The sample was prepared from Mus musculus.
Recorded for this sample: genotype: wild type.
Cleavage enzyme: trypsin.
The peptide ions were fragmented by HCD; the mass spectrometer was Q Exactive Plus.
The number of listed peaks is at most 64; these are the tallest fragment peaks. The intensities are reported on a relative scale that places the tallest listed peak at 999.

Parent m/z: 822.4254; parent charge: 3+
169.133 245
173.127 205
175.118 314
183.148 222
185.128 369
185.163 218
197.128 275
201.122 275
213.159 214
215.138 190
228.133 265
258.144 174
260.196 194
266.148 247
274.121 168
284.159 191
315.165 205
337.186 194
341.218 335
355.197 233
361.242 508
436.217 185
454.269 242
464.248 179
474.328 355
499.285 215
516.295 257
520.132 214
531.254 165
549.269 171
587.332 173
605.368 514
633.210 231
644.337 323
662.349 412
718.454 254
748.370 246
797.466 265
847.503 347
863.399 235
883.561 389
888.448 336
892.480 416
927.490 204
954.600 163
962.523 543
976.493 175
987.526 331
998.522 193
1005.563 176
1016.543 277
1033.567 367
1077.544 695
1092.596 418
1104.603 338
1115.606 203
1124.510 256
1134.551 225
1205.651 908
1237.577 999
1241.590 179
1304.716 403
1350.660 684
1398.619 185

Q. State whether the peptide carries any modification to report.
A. Yes. Mods: carbamidomethylation on C14.

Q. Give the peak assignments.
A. 185.128 = b2; 228.133 = internal GGL; 258.144 = internal LSG; 260.196 = y2; 266.148 = internal PVS-H2O; 284.159 = internal PVS; 315.165 = internal LSGG; 355.197 = internal PVSA; 361.242 = y3; 474.328 = y4; 499.285 = b6; 520.132 = internal C(cam)DDE; 605.368 = y5; 644.337 = b7-H2O; 662.349 = b7; 718.454 = y6; 847.503 = y7; 927.490 = b10-H2O; 962.523 = y8; 998.522 = b11-H2O; 1016.543 = b11; 1077.544 = y9; 1115.606 = b12; 1237.577 = y10; 1350.660 = y11

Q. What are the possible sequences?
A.
1. ALSGGLYPVSAVLC(cam)DDEIMLTIK: 99%